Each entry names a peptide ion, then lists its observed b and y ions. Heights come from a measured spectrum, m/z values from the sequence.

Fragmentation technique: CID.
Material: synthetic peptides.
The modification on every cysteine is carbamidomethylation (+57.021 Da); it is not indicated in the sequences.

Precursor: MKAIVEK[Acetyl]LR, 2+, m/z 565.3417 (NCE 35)
175.12 20 y1
260.14 180 b2
288.20 30 y2
331.18 130 b3
421.74 10 b7++
435.77 20 y7++
444.26 210 b4
458.31 100 y3
499.82 150 y8++
543.33 220 b5
587.35 290 y4
672.37 50 b6
686.42 599 y5
799.50 380 y6
842.48 20 b7
870.54 999 y7
955.56 70 b8
998.64 20 y8

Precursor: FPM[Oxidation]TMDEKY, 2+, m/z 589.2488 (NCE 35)
182.08 80 y1
245.13 30 b2
277.63 20 y4++
310.18 60 y2
343.15 10 y5++
392.16 40 b3
439.22 130 y3
467.19 50 y7++
493.21 10 b4
498.71 110 b8++
515.71 340 y8++
554.25 30 y4
624.25 20 b5
685.29 10 y5
739.28 190 b6
786.33 60 y6
868.32 999 b7
933.37 90 y7
996.42 60 b8
1030.42 30 y8

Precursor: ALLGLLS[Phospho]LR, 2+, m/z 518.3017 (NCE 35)
175.12 40 y1
185.13 150 b2
288.20 110 y2
298.21 150 b3
355.23 120 b4
426.24 999 y7++
455.20 400 y3
468.32 569 b5
482.78 40 y8++
568.29 490 y4
581.40 280 b6
681.37 120 y5
738.39 599 y6
748.40 30 b7
851.48 300 y7
861.48 20 b8

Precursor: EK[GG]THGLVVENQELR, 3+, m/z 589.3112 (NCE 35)
175.12 50 y1
273.16 20 y4++
288.20 240 y2
330.18 70 y5++
334.16 10 b5++
372.19 60 b2
390.70 70 b6++
394.70 110 y6++
417.25 819 y3
440.24 260 b7++
444.23 310 y7++
473.24 30 b3
489.77 280 b8++
493.77 120 y8++
545.30 999 y4
550.31 30 y9++
554.29 220 b9++
610.29 30 b4
611.31 90 b10++
647.35 40 y11++
659.35 719 y5
667.32 110 b5
675.34 60 b11++
697.87 60 y12++
739.87 80 b12++
780.40 80 b6
788.39 939 y6
796.41 130 b13++
818.94 30 y13++
879.47 130 b7
887.46 599 y7
978.54 50 b8
986.53 130 y8
1107.58 20 b9

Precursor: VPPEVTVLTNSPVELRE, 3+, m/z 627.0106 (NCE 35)
197.13 79 b2
304.16 174 y2
371.71 698 y6++
415.22 174 y7++
417.25 159 y3
423.22 63 b4
472.25 143 y8++
522.29 444 b5
546.29 238 y4
579.31 333 y10++
645.36 111 y5
722.41 190 b7
728.90 48 y13++
742.41 999 y6
793.43 32 y14++
829.44 127 y7
835.49 381 b8
841.95 127 y15++
866.49 603 b16++
936.54 79 b9
943.48 63 y8
1044.53 48 y9
1050.58 111 b10
1137.61 174 b11

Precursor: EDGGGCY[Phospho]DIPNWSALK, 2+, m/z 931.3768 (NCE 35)
331.23 10 y3
418.27 50 y4
576.17 30 b6
604.35 30 y5
643.79 10 y10++
718.39 40 y6
752.32 10 y12++
780.83 20 y13++
809.34 60 y14++
815.44 999 y7
819.20 20 b7
866.86 50 y15++
1043.55 50 y9
1047.31 230 b9
1144.37 20 b10
1258.41 10 b11
1286.58 40 y10
1444.49 30 b12
1446.61 10 y11
1715.64 20 b15

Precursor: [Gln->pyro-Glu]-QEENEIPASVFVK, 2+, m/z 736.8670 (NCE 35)
393.25 40 y3
484.17 30 b4
492.32 20 y4
579.35 20 y5
613.21 380 b5
681.35 30 y12++
726.29 470 b6
747.44 999 y7
860.52 140 y8
989.57 10 y9
1326.62 20 b12

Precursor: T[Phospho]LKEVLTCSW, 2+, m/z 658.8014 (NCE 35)
205.10 100 y1
292.13 210 y2
295.11 40 b2
326.16 30 b5++
423.20 60 b3
452.16 340 y3
511.75 70 y8++
552.24 70 b4
553.21 999 y4
556.76 50 b9++
568.29 50 y9++
651.31 160 b5
666.29 480 y5
764.40 609 b6
765.36 260 y6
865.44 200 b7
894.40 250 y7
1022.50 140 y8
1025.47 140 b8
1112.51 200 b9

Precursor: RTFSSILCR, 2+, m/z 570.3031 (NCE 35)
175.12 40 y1
258.16 20 b2
335.15 10 y2
448.23 10 y3
492.26 10 b4
561.32 999 y4
579.29 10 b5
648.35 20 y5
692.37 90 b6
735.38 30 y6
805.46 160 b7
882.45 80 y7
965.49 90 b8
983.50 140 y8

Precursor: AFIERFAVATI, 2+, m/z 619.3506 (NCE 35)
219.11 30 b2
233.15 170 y2
304.19 190 y3
332.20 20 b3
382.71 20 b6++
389.23 20 y7++
403.26 100 y4
453.76 40 y8++
461.24 30 b4
467.76 70 b8++
474.29 40 y5
503.28 160 b9++
510.30 70 y9++
553.80 999 b10++
764.41 70 b6
777.46 40 y7
835.45 410 b7
906.50 80 y8
934.51 889 b8
1005.55 450 b9
1019.59 50 y9
1106.60 30 b10

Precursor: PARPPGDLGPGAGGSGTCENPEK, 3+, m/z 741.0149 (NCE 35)
244.13 20 y4++
276.16 20 y2
325.20 80 b3
346.18 50 b7++
373.21 170 y3
388.67 20 y6++
402.72 30 b8++
422.25 40 b4
431.23 90 b9++
439.19 30 y7++
467.70 10 y8++
479.76 50 b10++
487.25 150 y4
508.27 240 b11++
511.22 60 y9++
519.30 10 b5
539.73 110 y10++
543.79 729 b12++
568.24 110 y11++
572.30 460 b13++
576.33 70 b6
600.81 330 b14++
603.76 110 y12++
616.29 100 y5
632.27 50 y13++
644.33 549 b15++
672.84 260 b16++
680.79 999 y14++
691.35 320 b7
709.30 420 y15++
723.36 669 b17++
765.85 200 y16++
776.32 130 y6
803.38 60 b18++
804.44 270 b8
823.36 10 y17++
861.46 539 b9
867.90 220 b19++
877.37 130 y7
900.40 20 y19++
924.92 569 b20++
934.39 340 y8
948.92 110 y20++
973.44 30 b21++
1015.53 60 b11
1021.43 180 y9
1026.97 30 y21++
1037.97 160 b22++
1062.49 50 y22++
1078.45 280 y10
1086.57 130 b12
1135.47 639 y11
1143.59 70 b13
1200.61 30 b14
1206.51 80 y12
1263.53 40 y13
1344.67 20 b16
1360.58 30 y14
1530.69 10 y16

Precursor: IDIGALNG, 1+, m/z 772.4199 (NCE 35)
303.17 30 y3
342.20 20 b3
374.20 30 y4
431.22 60 y5
470.26 589 b5
544.31 360 y6
583.34 999 b6
659.34 30 y7
697.39 839 b7